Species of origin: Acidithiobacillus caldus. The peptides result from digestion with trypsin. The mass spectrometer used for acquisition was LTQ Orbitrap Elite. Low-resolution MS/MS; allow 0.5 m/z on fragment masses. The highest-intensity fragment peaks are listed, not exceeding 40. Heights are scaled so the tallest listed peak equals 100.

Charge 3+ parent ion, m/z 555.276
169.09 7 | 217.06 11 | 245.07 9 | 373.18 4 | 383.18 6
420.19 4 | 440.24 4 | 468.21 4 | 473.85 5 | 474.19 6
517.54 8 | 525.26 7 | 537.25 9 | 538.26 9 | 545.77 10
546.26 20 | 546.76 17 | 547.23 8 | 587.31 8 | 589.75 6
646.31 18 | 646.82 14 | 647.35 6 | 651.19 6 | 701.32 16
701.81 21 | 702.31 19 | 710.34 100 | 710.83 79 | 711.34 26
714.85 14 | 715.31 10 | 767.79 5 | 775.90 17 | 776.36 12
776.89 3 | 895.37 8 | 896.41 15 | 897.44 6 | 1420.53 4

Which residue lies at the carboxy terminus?
Proline (P)

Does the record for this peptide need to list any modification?
No modifications to list.

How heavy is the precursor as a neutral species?
Subtract 1.00728 from the m/z and multiply the result by 3: 1662.806 Da.

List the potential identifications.
IMQLESHGFDYVKP, very strong

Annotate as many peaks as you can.
525.26  y9 2+
589.75  y10 2+
646.31  y11 2+
710.34  y12 2+
474.19  y12 3+
775.90  y13 2+
245.07  b2
373.18  b3
702.31  b6
420.19  b7 2+
896.41  b8
1420.53  b12
701.32  y12-H2O 2+
217.06  a2
587.31  a5
897.44  b8 isotope